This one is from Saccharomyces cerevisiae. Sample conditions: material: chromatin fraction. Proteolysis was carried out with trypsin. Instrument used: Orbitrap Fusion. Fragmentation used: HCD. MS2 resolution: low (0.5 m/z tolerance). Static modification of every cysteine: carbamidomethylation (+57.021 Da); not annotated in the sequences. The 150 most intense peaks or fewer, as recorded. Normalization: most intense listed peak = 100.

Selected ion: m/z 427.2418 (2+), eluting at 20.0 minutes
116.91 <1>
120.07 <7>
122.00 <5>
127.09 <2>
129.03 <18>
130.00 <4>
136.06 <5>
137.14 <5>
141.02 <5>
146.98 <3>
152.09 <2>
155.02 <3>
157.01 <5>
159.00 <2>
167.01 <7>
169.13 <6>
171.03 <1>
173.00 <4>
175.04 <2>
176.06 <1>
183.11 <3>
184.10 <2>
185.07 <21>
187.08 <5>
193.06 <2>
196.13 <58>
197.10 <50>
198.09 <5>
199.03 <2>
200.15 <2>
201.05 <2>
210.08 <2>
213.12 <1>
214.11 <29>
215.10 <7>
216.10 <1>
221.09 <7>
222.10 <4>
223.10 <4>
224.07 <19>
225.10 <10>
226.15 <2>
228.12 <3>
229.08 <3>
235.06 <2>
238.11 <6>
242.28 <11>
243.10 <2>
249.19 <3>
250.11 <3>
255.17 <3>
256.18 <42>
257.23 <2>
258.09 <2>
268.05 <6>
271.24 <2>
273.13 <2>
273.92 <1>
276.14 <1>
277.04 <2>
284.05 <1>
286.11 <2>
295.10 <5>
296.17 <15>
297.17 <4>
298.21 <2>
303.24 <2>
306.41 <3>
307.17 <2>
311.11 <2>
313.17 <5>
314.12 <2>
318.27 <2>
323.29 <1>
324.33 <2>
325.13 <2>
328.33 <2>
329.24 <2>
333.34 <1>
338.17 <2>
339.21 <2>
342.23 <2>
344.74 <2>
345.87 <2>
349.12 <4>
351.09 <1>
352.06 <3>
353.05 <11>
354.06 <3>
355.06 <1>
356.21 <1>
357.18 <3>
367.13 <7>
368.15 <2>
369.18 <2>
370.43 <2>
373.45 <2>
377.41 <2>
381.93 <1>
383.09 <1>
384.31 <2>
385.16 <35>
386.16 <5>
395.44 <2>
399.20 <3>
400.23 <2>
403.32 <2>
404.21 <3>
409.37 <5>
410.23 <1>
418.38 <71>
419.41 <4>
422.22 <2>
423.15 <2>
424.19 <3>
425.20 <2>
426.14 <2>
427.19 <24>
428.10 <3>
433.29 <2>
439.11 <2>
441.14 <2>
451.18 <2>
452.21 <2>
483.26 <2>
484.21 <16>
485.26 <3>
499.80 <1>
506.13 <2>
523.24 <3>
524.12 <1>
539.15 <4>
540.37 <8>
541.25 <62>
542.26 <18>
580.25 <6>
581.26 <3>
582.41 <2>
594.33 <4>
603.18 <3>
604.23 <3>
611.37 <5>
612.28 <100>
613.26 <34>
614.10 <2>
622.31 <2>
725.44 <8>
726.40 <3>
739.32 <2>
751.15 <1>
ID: QLAGVEAR(+10.01) [0.99]
Modified residues: a heavy SILAC label on R8 | Elemental formula: C29[13C]6H62N8[15N]4O12 | Theoretical neutral mass: 852.4693 Da | Precursor mass error: -0.3 ppm | Matched intensity: 52% | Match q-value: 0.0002 | Precursor neutral mass: 852.469 Da
Fragment matches: y1 at 185.07, a2 at 214.11, b2-H2O at 224.07, y2 at 256.18, b3-H2O at 295.10, b3-NH3 at 296.17, b3 at 313.17, b4-NH3 at 353.05, b4-NH3 iso1 at 354.06, y3-H2O at 367.13, y3 at 385.16, y3 iso1 at 386.16, p-H2O^2 at 418.38, b5-H2O at 451.18, y4 at 484.21, y4 iso1 at 485.26, y5-H2O at 523.24, y5-H2O iso1 at 524.12, y5 at 541.25, y5 iso1 at 542.26, b6-H2O at 580.25, y6 at 612.28, y6 iso1 at 613.26, y7 at 725.44, y7 iso1 at 726.40